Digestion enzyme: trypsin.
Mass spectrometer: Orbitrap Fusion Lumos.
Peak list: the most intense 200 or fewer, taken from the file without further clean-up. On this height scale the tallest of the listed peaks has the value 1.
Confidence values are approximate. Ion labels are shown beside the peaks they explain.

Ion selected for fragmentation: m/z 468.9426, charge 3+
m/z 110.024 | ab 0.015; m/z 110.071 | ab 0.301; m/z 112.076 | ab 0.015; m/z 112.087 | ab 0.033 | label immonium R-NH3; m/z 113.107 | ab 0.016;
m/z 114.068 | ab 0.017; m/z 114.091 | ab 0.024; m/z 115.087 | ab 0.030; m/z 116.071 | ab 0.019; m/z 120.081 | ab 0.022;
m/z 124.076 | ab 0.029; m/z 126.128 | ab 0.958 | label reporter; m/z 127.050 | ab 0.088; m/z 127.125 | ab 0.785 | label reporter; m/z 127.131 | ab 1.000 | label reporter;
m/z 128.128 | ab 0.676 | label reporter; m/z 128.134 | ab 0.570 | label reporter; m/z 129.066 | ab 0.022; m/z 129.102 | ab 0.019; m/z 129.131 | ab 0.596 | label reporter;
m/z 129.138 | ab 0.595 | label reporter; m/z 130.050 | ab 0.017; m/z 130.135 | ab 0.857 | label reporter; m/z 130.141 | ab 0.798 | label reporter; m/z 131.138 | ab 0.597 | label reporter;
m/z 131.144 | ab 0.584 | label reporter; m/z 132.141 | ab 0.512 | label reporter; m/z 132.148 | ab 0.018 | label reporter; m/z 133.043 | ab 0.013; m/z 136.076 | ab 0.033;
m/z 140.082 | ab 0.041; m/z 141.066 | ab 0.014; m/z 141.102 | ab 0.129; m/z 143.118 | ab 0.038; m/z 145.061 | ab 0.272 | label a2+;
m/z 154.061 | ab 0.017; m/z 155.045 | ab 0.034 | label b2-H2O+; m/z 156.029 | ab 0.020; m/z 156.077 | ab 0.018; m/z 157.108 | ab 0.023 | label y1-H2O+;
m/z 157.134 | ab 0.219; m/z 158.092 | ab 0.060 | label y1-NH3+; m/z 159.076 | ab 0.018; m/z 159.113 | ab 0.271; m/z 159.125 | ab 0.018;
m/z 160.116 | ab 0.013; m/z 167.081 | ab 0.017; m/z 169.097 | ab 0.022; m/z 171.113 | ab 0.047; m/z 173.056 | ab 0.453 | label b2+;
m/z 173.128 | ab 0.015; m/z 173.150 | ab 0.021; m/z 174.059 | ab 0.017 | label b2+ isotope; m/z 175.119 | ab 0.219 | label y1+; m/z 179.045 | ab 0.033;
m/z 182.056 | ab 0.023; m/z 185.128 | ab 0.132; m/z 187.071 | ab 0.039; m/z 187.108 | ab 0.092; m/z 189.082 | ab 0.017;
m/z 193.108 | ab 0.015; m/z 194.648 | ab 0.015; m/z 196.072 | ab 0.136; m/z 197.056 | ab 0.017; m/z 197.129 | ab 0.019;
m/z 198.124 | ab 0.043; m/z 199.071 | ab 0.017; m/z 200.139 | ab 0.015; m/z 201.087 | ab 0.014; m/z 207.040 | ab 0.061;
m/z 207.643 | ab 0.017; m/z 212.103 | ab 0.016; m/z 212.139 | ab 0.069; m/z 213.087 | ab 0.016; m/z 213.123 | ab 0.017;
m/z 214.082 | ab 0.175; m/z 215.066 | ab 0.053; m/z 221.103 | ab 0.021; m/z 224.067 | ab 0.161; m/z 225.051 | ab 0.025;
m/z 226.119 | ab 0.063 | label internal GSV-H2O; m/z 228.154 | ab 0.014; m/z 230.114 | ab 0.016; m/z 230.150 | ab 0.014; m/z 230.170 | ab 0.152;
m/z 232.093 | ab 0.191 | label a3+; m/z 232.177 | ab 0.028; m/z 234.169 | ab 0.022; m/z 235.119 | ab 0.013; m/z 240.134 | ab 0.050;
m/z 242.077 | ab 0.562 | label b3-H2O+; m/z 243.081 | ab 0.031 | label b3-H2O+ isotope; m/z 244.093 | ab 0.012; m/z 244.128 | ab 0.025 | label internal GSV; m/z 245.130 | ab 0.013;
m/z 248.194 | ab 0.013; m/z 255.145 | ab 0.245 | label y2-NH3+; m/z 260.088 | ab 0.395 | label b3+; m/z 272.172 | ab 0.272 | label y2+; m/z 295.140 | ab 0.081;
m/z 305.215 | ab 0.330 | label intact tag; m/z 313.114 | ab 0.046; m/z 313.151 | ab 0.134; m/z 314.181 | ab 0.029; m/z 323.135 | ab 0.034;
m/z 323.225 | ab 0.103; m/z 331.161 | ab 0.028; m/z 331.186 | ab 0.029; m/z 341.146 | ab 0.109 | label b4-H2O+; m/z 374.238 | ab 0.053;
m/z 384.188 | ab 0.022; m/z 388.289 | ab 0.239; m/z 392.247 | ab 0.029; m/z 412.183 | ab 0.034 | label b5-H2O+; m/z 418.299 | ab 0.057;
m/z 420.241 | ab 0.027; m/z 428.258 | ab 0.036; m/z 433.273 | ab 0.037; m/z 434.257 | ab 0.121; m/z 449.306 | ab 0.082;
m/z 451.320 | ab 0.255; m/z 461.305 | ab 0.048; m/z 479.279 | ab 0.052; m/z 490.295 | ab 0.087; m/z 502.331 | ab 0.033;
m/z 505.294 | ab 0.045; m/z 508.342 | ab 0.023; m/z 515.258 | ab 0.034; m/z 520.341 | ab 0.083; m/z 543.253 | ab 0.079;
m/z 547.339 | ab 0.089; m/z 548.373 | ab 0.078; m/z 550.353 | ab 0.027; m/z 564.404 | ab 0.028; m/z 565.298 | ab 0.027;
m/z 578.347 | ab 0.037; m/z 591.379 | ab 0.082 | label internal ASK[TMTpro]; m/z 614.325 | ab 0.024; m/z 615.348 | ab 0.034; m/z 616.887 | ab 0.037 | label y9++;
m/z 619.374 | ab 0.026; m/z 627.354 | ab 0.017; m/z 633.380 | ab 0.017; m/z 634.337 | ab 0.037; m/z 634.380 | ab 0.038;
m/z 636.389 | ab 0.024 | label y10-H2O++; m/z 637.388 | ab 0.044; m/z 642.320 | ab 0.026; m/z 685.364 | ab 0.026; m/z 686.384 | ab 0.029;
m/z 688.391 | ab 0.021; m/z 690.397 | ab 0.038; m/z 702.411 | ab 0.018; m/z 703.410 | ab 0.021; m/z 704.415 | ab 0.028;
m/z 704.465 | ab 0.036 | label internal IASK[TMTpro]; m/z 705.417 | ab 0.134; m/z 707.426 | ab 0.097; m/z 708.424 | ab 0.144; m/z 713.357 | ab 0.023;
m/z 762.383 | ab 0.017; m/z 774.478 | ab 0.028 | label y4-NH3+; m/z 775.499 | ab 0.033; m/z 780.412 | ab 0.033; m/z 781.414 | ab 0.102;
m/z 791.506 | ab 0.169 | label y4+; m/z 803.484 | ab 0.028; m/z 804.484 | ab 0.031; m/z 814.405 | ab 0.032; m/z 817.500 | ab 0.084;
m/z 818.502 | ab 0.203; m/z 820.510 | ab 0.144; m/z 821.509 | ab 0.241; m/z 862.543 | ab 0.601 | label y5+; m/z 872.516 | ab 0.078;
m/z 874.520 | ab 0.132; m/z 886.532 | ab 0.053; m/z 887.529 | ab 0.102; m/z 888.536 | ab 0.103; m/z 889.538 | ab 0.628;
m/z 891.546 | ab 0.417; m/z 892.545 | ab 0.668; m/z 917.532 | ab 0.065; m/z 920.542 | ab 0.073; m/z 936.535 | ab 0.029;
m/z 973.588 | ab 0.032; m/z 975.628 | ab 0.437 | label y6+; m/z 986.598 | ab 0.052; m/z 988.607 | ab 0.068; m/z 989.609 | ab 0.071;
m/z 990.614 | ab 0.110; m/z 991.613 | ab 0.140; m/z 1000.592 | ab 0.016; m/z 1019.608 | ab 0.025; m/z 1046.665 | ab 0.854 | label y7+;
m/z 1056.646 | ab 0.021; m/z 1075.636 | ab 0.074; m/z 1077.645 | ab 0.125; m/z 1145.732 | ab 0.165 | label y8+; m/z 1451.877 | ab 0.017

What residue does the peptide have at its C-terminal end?
R = arginine.

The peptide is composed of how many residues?
The peptide has 11 residues.

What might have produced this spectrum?
1. DGSVAIASK[TMTpro]PR	0.99

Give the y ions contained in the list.
y1, y2, y4, y5, y6, y7, y8 and y9.

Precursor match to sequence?
Computed m/z 468.9425, giving +0.2 ppm error.

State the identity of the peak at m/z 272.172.
Assignment for m/z 272.172: y2+, i.e. the last 2 residues (PR), charge 1+.